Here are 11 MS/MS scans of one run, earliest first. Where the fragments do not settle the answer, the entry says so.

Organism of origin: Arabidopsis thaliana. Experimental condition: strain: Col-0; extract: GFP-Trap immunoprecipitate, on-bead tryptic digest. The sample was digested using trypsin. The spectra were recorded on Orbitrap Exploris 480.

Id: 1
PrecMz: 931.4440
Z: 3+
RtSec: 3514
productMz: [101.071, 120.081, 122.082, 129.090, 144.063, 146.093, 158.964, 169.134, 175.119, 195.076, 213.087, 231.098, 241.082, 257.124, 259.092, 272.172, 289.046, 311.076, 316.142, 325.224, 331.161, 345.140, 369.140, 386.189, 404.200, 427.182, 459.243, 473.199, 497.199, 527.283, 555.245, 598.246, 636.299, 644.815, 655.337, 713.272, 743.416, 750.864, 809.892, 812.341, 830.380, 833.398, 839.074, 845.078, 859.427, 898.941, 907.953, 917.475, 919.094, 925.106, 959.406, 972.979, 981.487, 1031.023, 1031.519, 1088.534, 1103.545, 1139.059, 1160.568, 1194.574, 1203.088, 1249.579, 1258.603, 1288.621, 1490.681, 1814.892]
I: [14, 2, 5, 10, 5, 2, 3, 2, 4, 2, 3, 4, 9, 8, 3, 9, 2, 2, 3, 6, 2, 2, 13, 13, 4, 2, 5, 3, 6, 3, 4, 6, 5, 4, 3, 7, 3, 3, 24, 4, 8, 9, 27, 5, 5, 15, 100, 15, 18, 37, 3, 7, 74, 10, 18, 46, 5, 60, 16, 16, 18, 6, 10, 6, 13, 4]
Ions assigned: immonium Q at 101.071 | immonium F at 120.081 | y1 at 175.119 | a2 at 231.098 | b2-18 at 241.082 | internal QQ at 257.124 | b2 at 259.092 | y2 at 272.172 | internal PVK at 325.224 | internal KSD at 331.161 | internal QTD at 345.140 | b3-18 at 369.140 | y8^2+ at 459.243 | internal QQTD at 473.199 | b4-18 at 497.199 | internal PVKSD at 527.283 | b5-18 at 598.246 | y12-17^2+ at 636.299 | y12^2+ at 644.815 | internal PVKSDQ at 655.337 | b6-18 at 713.272 | y6 at 743.416 | y15^2+ at 809.892 | b7-18 at 812.341 | y23^3+ at 845.078 | y16^2+ at 859.427 | y17-18^2+ at 898.941 | y17^2+ at 907.953 | y8 at 917.475 | p-18^3+ at 925.106 | b8-18 at 959.406 | y18-17^2+ at 972.979 | y18^2+ at 981.487 | y19^2+ at 1031.023 | y19^2+ 13C at 1031.519 | y20^2+ at 1088.534 | y10 at 1103.545 | y21^2+ at 1139.059 | y11 at 1160.568 | y22^2+ at 1203.088 | y23-17^2+ at 1258.603 | y12 at 1288.621 | y14 at 1490.681 | y17 at 1814.892
Possible peptides: {"EEQQTDVFPVKSDQGADSSTQKNPR as its M+1 isotope": "99%"}
Theoretical neutral mass: 2790.3056 Da; Explained intensity: 81%

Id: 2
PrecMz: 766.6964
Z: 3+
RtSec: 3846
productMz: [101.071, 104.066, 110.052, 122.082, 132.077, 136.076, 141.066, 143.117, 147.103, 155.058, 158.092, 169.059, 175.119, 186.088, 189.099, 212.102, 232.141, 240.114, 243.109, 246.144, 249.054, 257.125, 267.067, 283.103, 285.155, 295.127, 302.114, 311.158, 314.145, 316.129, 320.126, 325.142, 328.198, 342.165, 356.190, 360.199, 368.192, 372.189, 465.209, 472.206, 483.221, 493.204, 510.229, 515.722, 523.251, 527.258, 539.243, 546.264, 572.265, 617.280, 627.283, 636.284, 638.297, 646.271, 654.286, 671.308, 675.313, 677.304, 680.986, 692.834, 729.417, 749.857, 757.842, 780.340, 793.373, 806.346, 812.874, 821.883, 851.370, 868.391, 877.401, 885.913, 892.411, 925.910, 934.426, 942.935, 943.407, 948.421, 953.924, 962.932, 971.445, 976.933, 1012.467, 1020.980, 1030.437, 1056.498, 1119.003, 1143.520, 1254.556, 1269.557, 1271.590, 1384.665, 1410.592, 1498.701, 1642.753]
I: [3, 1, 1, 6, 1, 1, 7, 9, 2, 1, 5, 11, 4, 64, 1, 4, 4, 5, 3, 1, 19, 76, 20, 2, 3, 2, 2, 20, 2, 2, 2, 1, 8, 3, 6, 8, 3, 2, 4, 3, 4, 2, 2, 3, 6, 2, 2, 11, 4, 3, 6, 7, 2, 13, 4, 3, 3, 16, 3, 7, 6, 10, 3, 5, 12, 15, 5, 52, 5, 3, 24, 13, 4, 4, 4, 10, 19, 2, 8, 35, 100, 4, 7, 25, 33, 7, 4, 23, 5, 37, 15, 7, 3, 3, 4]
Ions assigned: immonium Q at 101.071 | a2 at 158.092 | b2-17 at 169.059 | y1 at 175.119 | b2 at 186.088 | y2 at 232.141 | internal NQ at 243.109 | b3 at 257.125 | internal NAV at 285.155 | a4 at 328.198 | b4 at 356.190 | y3 at 360.199 | internal GSNI at 372.189 | y8^2+ at 472.206 | b6-17 at 510.229 | y9^2+ at 515.722 | b6 at 527.258 | y5 at 546.264 | y10^2+ at 572.265 | y11-18^2+ at 627.283 | y6 at 677.304 | y19^3+ at 680.986 | y12^2+ at 692.834 | y13^2+ at 749.857 | y14^2+ at 793.373 | y7 at 806.346 | y15-18^2+ at 812.874 | y15^2+ at 821.883 | y16-17^2+ at 877.401 | y16^2+ at 885.913 | y17-17^2+ at 934.426 | y17^2+ at 942.935 | y8 at 943.407 | y18-17^2+ at 962.932 | y18^2+ at 971.445 | y19-17^2+ at 1012.467 | y19^2+ at 1020.980 | y9 at 1030.437 | y20^2+ at 1056.498 | y10 at 1143.520 | y11-17 at 1254.556 | y11 at 1271.590 | y12 at 1384.665 | y13 at 1498.701 | y15 at 1642.753
Possible peptides: {"ANAVGNQGSNIQLSHEMGEQGR as its M+1 isotope": "99%"}
Theoretical neutral mass: 2296.0615 Da; Explained intensity: 72%

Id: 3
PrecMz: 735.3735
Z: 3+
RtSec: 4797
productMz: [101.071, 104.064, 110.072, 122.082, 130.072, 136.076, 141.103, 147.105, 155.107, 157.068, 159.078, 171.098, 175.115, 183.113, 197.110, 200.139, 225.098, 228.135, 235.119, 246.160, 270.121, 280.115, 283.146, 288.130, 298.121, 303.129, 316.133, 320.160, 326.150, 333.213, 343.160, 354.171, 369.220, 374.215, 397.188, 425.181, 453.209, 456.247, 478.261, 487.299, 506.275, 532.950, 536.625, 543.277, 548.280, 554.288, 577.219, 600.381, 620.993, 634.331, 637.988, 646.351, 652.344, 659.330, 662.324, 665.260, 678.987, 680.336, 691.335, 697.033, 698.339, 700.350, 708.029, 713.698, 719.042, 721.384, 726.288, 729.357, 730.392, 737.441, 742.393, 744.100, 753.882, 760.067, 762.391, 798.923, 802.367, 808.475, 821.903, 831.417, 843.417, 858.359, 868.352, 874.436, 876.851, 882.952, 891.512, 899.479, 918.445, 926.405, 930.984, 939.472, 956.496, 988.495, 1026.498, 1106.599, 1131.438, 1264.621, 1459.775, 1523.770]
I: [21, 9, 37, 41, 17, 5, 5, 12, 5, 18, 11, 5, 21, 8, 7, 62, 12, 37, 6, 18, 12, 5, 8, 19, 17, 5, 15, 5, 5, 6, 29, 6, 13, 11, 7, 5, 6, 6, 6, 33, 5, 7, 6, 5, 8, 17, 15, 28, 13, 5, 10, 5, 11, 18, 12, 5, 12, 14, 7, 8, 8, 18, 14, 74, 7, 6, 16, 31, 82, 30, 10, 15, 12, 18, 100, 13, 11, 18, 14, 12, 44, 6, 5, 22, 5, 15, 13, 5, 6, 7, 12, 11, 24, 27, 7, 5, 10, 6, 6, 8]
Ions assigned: immonium Q at 101.071 | immonium H at 110.072 | a2 at 200.139 | b2 at 228.135 | y2 at 246.160 | b3 at 343.160 | y6^2+ at 369.220 | y3 at 374.215 | internal DLSH at 453.209 | b4 at 456.247 | y8^2+ at 478.261 | y4 at 487.299 | b5 at 543.277 | y5 at 600.381 | a6 at 652.344 | y18^3+ at 659.330 | b6-18 at 662.324 | b6 at 680.336 | p-17^3+ at 729.357 | y14-64^2+ at 730.392 | y6 at 737.441 | y14-17^2+ at 753.882 | y14^2+ at 762.391 | b15^2+ at 802.367 | y7 at 808.475 | y15-18^2+ at 821.903 | y16^2+ at 874.436 | y8-64 at 891.512 | y17^2+ at 930.984 | y18-64^2+ at 956.496 | y18^2+ at 988.495 | y10-64 at 1106.599 | y14-64 at 1459.775 | y14 at 1523.770
Possible peptides: {"NIDLSHPANASQM(ox)AHILQAR as its M+1 isotope": "99%"}
Theoretical neutral mass: 2202.0964 Da; Explained intensity: 51%

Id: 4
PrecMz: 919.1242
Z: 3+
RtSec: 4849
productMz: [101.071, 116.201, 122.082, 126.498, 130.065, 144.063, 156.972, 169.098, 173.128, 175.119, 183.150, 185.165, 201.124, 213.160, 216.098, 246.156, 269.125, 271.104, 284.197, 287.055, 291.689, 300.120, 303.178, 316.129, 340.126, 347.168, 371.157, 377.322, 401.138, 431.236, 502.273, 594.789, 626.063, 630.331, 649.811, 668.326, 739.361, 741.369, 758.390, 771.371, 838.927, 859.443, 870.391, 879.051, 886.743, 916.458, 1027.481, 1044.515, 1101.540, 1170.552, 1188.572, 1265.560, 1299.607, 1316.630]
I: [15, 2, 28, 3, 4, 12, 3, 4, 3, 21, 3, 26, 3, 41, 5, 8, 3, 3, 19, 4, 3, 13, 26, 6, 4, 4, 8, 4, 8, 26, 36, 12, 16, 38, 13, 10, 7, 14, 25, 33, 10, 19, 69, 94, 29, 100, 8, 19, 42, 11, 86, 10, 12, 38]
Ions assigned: immonium Q at 101.071 | internal AP at 169.098 | internal LS-28 at 173.128 | y1 at 175.119 | a2 at 185.165 | internal LS at 201.124 | b2 at 213.160 | internal QS at 216.098 | b3 at 284.197 | internal PSD at 300.120 | y2 at 303.178 | internal APSD at 371.157 | y3 at 431.236 | y4 at 502.273 | y11^2+ at 594.789 | y5 at 630.331 | y12-18^2+ at 649.811 | y6 at 758.390 | y7 at 859.443 | y8 at 916.458 | y9 at 1044.515 | y10 at 1101.540 | y11-18 at 1170.552 | y11 at 1188.572 | y12-17 at 1299.607 | y12 at 1316.630
Possible peptides: {"LVAPSDTGPLSNSSLQSGQGTQQAQQR": "99%"}
Theoretical neutral mass: 2754.3533 Da; Explained intensity: 62%

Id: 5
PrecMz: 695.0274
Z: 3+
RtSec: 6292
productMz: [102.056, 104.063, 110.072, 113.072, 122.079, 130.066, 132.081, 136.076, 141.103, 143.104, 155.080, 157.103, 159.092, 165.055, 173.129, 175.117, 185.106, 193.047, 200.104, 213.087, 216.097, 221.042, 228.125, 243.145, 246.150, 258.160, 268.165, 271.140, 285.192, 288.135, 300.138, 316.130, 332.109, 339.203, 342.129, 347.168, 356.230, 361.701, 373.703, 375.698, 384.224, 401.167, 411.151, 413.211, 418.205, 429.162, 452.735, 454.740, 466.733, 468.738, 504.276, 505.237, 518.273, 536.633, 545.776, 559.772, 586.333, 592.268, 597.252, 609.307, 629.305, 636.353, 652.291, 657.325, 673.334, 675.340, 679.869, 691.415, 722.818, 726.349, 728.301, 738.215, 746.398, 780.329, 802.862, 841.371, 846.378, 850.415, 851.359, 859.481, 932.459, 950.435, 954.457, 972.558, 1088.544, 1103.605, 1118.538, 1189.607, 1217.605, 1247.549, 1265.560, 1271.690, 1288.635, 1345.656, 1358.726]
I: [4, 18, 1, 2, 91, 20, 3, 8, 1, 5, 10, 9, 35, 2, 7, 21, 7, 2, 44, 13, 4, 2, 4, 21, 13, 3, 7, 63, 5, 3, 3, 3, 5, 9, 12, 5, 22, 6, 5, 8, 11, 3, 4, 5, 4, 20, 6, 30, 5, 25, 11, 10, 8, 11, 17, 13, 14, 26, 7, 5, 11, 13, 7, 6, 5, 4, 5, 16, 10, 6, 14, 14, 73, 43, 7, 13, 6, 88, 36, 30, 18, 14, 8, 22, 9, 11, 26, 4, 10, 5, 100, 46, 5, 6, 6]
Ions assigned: y1 at 175.117 | b3 at 200.104 | a4 at 243.145 | b4 at 271.140 | internal PAM at 300.138 | internal DQ(deam)S at 332.109 | internal PDQ(deam) at 342.129 | a5 at 356.230 | y6^2+ at 373.703 | b5 at 384.224 | internal PDQ(deam)S at 429.162 | internal PDQ(deam)SPA at 597.252 | y11^2+ at 636.353 | y12^2+ at 679.869 | y6 at 746.398 | y7 at 859.481 | y8 at 972.558 | y9 at 1103.605 | y11 at 1271.690 | y12 at 1358.726
Possible peptides: {"AGAAIPDQ(deam)SPAMIIPSQMKR": "90%"}
Theoretical neutral mass: 2082.0602 Da; Explained intensity: 31%

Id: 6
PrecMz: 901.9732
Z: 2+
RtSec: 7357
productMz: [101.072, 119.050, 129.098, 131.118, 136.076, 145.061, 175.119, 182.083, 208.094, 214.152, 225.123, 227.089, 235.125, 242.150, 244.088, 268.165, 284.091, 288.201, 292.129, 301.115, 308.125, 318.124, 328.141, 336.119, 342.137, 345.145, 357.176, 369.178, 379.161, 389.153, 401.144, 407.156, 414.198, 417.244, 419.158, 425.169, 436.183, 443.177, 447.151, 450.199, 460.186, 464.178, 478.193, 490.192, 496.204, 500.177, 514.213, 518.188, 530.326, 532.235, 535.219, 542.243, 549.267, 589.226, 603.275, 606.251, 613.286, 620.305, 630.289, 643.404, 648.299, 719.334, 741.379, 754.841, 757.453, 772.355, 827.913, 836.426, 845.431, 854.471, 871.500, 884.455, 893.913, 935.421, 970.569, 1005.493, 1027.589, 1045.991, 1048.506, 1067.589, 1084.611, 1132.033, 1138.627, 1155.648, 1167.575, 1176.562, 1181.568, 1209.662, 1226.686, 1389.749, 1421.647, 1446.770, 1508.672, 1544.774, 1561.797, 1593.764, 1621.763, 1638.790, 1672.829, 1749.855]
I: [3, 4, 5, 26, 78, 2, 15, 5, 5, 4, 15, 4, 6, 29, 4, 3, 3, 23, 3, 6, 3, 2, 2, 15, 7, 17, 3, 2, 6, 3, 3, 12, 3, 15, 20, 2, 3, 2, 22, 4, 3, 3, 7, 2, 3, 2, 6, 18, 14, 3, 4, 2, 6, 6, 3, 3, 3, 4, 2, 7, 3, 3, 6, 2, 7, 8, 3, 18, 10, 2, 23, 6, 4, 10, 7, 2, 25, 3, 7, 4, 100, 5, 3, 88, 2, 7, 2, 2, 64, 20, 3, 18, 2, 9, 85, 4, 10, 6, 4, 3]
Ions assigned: immonium Q at 101.072 | immonium Y at 136.076 | y1 at 175.119 | b2-17 at 225.123 | b2 at 242.150 | y2 at 288.201 | internal GYA at 292.129 | internal QN(deam)G at 301.115 | internal N(deam)GY at 336.119 | b3 at 357.176 | internal N(deam)GYA at 407.156 | b4 at 414.198 | y3 at 417.244 | internal QN(deam)GY at 464.178 | y4 at 530.326 | a6 at 620.305 | b6-18 at 630.289 | b6 at 648.299 | b7 at 719.334 | y6 at 757.453 | y16-18^2+ at 836.426 | y16^2+ at 845.431 | y7-17 at 854.471 | y7 at 871.500 | y8 at 970.569 | y9 at 1027.589 | y10-17 at 1067.589 | y10 at 1084.611 | y11-17 at 1138.627 | y11 at 1155.648 | y12-17 at 1209.662 | y12 at 1226.686 | y13 at 1389.749 | y14 at 1446.770 | y15-17 at 1544.774 | y15 at 1561.797 | y16-17 at 1672.829
Possible peptides: {"IQN(deam)GYAAGGVNNLLELR": "99%"}
Theoretical neutral mass: 1801.9323 Da; Explained intensity: 68%

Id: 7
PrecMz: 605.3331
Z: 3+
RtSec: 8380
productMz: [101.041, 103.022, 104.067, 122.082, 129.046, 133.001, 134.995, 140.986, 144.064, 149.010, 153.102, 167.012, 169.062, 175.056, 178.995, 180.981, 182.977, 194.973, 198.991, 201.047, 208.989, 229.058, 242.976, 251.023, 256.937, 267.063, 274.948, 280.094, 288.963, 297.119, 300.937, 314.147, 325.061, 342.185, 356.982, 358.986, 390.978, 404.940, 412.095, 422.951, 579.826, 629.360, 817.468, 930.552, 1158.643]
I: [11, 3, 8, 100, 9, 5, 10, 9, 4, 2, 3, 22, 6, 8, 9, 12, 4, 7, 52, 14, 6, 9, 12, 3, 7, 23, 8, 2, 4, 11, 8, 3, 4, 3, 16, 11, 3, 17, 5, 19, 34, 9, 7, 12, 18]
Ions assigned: b2-18 at 169.062 | b3-18 at 297.119 | y9^2+ at 579.826 | y10^2+ at 629.360 | y6 at 817.468 | y7 at 930.552 | y9 at 1158.643
Possible peptides: {"EGQQIVPMLTNLWKR as its M+1 isotope": "85%"}
Theoretical neutral mass: 1811.9716 Da; Explained intensity: 17%

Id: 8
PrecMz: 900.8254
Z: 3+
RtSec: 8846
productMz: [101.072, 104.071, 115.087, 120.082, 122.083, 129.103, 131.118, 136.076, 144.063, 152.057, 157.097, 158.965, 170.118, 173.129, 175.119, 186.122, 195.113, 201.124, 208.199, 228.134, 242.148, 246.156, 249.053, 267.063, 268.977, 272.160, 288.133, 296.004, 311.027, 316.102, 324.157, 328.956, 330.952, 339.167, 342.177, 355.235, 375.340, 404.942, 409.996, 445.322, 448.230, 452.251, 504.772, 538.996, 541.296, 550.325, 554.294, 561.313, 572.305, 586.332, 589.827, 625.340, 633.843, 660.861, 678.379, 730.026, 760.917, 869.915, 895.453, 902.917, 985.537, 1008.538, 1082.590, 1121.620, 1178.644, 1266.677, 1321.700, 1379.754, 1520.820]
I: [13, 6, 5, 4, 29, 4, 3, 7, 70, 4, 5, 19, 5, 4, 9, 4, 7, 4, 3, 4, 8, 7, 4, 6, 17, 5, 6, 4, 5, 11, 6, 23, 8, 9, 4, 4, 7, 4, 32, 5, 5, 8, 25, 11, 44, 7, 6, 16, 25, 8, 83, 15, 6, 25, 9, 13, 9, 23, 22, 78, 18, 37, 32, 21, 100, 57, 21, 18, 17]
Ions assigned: immonium Q at 101.072 | y1 at 175.119 | b2 at 186.122 | internal AIS at 272.160 | internal PPE at 324.157 | internal LLQ at 355.235 | b9^2+ at 448.230 | b10^2+ at 504.772 | internal PPELL at 550.325 | b6-18 at 554.294 | b11^2+ at 561.313 | b6 at 572.305 | b12^2+ at 625.340 | y11^2+ at 633.843 | b13^2+ at 660.861 | internal PPELLQ at 678.379 | b15^2+ at 760.917 | b9 at 895.453 | y8 at 985.537 | b10 at 1008.538 | y9 at 1082.590 | b11 at 1121.620 | y11 at 1266.677 | y12 at 1379.754 | b15 at 1520.820
Possible peptides: {"KGEGSLPPELLQAISPPPLELQTQ(deam)R as its M+1 isotope": "55%", "KGEGSLPPELLQAISPPPLELQ(deam)TQR as its M+1 isotope": "35%"}

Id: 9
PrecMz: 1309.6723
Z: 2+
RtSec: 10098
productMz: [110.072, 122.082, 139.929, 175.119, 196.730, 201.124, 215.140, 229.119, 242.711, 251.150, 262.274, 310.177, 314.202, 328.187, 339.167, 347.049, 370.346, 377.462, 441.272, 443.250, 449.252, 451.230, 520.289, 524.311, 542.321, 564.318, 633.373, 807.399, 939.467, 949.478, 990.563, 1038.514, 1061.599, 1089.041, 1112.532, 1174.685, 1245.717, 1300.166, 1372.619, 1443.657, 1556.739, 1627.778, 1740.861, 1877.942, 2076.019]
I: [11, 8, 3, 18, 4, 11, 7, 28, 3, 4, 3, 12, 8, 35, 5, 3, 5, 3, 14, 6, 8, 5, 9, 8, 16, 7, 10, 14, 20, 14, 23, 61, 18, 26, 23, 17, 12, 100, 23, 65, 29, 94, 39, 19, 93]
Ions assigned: immonium H at 110.072 | y1 at 175.119 | a2 at 201.124 | internal LT at 215.140 | b2 at 229.119 | internal HL at 251.150 | b3-18 at 310.177 | b3 at 328.187 | b4 at 441.272 | internal PTHL at 449.252 | y3 at 451.230 | internal PTHLA at 520.289 | b5-18 at 524.311 | b5 at 542.321 | y4 at 564.318 | internal PTHLAI at 633.373 | y7 at 807.399 | y17^2+ at 939.467 | y9 at 949.478 | b9 at 990.563 | y19^2+ at 1038.514 | b10 at 1061.599 | y20^2+ at 1089.041 | y10 at 1112.532 | b11 at 1174.685 | b12 at 1245.717 | p-18^2+ at 1300.166 | y12 at 1372.619 | y13 at 1443.657 | y14 at 1556.739 | y15 at 1627.778 | y16 at 1740.861 | y19 at 2076.019
Possible peptides: {"EVVLTPTHLAIAMEYAAGGELFER as its M+1 isotope": "50%", "EVVLTPTHIAIAMEYAAGGELFER as its M+1 isotope": "50%"}
The sequence fits with Ile and with Leu.

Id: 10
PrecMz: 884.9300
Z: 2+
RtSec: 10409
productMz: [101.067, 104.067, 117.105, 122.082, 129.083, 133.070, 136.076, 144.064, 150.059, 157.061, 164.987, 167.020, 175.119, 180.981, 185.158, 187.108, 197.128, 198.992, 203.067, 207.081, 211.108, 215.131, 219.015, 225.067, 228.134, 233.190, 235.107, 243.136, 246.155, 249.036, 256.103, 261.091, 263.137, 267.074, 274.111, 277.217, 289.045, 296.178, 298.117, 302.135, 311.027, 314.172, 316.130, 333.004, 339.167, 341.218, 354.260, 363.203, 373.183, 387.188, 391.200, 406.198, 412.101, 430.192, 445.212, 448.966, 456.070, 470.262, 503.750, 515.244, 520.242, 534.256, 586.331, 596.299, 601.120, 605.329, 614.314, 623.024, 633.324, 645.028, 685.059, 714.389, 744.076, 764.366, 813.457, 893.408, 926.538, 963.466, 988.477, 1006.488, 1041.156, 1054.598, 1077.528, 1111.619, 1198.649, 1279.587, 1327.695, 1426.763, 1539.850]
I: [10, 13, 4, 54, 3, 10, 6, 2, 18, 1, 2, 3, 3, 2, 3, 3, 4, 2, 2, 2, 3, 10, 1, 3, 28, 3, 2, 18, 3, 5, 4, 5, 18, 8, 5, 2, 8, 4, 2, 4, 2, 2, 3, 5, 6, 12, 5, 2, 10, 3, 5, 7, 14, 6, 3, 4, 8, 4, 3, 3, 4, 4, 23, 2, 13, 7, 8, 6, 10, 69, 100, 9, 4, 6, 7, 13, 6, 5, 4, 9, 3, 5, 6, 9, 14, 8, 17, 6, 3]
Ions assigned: immonium Y at 136.076 | y1 at 150.059 | b2 at 243.136 | y3 at 391.200 | b3 at 406.198 | b5 at 534.256 | a6 at 605.329 | b6 at 633.324 | b7 at 764.366 | b8 at 893.408 | b9-18 at 988.477 | b9 at 1006.488 | b10 at 1077.528 | b12 at 1279.587
Possible peptides: {"LEYAGVMELASDVQLM": "99%"}
Theoretical neutral mass: 1767.8423 Da; Explained intensity: 16%

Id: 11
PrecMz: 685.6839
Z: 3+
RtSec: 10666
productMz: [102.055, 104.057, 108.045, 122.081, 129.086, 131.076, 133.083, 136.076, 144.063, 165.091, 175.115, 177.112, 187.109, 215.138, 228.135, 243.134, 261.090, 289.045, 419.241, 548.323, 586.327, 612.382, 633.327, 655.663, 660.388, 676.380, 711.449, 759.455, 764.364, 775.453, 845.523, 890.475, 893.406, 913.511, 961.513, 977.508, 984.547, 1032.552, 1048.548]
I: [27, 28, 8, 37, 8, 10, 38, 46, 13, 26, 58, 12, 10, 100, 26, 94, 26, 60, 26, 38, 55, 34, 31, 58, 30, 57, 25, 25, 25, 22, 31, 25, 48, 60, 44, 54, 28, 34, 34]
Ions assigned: immonium E at 102.055 | immonium Y at 136.076 | a2 at 215.138 | internal VQ at 228.135 | b2 at 243.134 | internal ME at 261.090 | y4 at 548.323 | y5-64 at 612.382 | b6 at 633.327 | y5 at 676.380 | y6-64 at 711.449 | b7 at 764.364 | y6 at 775.453 | y7 at 890.475 | b8 at 893.406 | y8-64 at 913.511 | y8 at 977.508 | y9-64 at 984.547 | y9 at 1048.548
Possible peptides: {"LEYAGVMELASDVQLM(ox)LR as its M+1 isotope": "99%"}
Theoretical neutral mass: 2053.0224 Da; Explained intensity: 57%